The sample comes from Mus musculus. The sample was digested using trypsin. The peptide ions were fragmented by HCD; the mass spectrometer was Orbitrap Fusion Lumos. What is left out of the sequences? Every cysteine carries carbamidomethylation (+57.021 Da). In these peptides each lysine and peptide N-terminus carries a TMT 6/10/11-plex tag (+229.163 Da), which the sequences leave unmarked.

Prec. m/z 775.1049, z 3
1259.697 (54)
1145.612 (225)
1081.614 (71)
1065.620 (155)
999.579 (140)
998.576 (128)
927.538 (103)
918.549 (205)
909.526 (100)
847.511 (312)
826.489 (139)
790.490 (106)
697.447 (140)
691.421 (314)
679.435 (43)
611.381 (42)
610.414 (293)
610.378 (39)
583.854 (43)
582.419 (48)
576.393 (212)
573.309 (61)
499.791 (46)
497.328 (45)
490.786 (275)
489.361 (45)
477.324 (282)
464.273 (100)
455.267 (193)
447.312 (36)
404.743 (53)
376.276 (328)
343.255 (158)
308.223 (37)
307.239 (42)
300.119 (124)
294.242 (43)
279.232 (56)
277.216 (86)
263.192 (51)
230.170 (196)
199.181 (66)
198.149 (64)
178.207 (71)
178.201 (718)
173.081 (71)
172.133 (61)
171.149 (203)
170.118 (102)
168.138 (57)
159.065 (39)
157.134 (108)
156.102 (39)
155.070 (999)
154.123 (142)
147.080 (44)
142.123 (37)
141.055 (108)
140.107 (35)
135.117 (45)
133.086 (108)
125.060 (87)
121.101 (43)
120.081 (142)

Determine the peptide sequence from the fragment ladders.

Precursor: m/z 775.1049; charge: 3+; neutral mass: 2322.293 Da.

y fragments, read from the C-terminus, starting with one water and one proton (19.018):
y1 376.276: +357.258 = K(+229.16)
y2 477.324: +101.048 = T
y3 576.393: +99.069 = V
y4 691.421: +115.028 = D
y5 790.490: +99.069 = V
y6 847.511: +57.021 = G
y7 918.549: +71.038 = A
y8 1065.620: +147.071 = F
Last y -> MH+ (whole peptide): 1257.68 = an unresolved gap

Starting from a proton (1.007), the b series reads from the N-terminus:
b1 343.255: +342.248 = L/I with the terminal +229.16
b3 497.328: +154.073 = a mass that would fit G + P
b4 610.414: +113.086 = L/I
b5 697.447: +87.033 = S
b6 826.489: +129.042 = E
b7 927.538: +101.049 = T
b8 998.576: +71.038 = A
b9 1145.612: +147.036 = M(+15.99)

Joining the ladders at b 1145.612 and y 1065.620: 113.08 = L/I

Combined: L[gap 154.073]LSETAM[Oxidation]LFAGVDVTK. These steps give only the mass of each gap. Any L could be I.

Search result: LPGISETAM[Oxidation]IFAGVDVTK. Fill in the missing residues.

- PG: calculated 154.074, observed 154.073
The whole peptide comes to 2322.291 Da, against 2322.293 measured.

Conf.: very strong
Marked peaks:
- 120.081: immonium F
- 230.170: intact tag
- 343.255: b1
- 376.276: y1
- 477.324: y2
- 497.328: b3
- 576.393: y3
- 582.419: a4
- 610.414: b4
- 679.435: b5-H2O
- 691.421: y4
- 697.447: b5
- 790.490: y5
- 826.489: b6
- 847.511: y6
- 909.526: b7-H2O
- 918.549: y7
- 927.538: b7
- 998.576: b8
- 999.579: b8 isotope
- 1065.620: y8
- 1081.614: b9-CH4SO
- 1145.612: b9